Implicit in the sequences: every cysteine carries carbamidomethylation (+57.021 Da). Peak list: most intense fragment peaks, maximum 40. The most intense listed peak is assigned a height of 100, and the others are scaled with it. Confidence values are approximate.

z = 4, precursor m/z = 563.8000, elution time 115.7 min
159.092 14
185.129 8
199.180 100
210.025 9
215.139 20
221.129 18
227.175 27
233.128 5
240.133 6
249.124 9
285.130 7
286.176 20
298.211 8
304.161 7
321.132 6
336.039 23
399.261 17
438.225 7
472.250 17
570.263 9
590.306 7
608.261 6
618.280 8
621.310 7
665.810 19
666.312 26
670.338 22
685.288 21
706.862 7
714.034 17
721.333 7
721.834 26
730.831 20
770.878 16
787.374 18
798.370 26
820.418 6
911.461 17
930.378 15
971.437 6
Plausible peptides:
  LLEEKVEGLTTQLLDHEER [near certain]
PTMs: none
Formula: C97H162N26O35
Calculated monoisotopic mass: 2251.1696 Da
Share of listed intensity explained: 37%
Organism: Caenorhabditis elegans
Measured neutral mass: 2251.171 Da
Assigned peaks:
a2	199.180
b2	227.175
y2	304.161
y4	570.263
y10^2	621.310
y5	685.288
y13^2	770.878
y6	798.370
y14^2	820.418
y7	911.461

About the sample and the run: In terms of species, the sample is from Caenorhabditis elegans. Experimental condition: material: whole worms; extract: tryptic digest of worm lysate. Protease: trypsin. What were the spectra measured on? Q Exactive.